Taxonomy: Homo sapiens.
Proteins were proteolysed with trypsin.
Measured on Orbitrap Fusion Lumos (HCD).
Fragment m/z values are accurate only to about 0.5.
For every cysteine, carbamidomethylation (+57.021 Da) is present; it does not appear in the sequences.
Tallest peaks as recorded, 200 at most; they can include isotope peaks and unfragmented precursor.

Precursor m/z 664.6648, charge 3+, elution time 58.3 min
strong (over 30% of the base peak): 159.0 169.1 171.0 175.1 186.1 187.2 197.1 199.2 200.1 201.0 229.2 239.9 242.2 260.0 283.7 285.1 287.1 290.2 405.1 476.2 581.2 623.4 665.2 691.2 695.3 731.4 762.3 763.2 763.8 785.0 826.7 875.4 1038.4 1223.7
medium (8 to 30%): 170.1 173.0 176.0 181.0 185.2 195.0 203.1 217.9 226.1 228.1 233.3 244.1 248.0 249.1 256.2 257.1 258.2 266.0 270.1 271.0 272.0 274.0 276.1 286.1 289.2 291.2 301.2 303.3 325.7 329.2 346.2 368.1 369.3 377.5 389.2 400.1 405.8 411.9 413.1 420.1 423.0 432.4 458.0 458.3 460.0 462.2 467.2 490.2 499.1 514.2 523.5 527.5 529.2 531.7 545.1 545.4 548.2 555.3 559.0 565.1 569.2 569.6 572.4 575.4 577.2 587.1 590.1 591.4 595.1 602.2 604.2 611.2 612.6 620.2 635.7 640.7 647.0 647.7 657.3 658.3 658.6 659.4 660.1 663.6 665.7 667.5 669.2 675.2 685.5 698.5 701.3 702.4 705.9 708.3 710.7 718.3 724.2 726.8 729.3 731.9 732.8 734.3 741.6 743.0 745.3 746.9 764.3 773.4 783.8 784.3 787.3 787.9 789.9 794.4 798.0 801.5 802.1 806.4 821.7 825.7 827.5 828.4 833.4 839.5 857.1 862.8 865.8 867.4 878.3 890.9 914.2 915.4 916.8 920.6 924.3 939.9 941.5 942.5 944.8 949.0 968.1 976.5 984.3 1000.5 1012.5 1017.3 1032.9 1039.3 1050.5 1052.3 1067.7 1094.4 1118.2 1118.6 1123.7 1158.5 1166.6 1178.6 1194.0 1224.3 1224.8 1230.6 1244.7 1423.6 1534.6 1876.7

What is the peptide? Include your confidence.
GLTWDPVGKYIASQADDR (near certain, 99%)

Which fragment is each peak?
290.2 is y_2+, 175.1 is y_1+, 762.3 is y_7+, 1038.4 is y_9+, 875.4 is y_8+, 159.0 is imm(W), 691.2 is y_6+, 171.0 is b_2+, 405.1 is y_3+, 695.3 is b_13++, 763.2 is y_7+ isotope, 476.2 is y_4+, 272.0 is b_3+ or y_2-H2O+, 244.1 is a_3+, 1166.6 is y_10+, 1534.6 is y_14+, 1039.3 is y_9+ isotope, 794.4 is b_15++, 604.2 is y_5+, 1230.6 is b_11+, 968.1 is y_17++, 612.6 is y_11++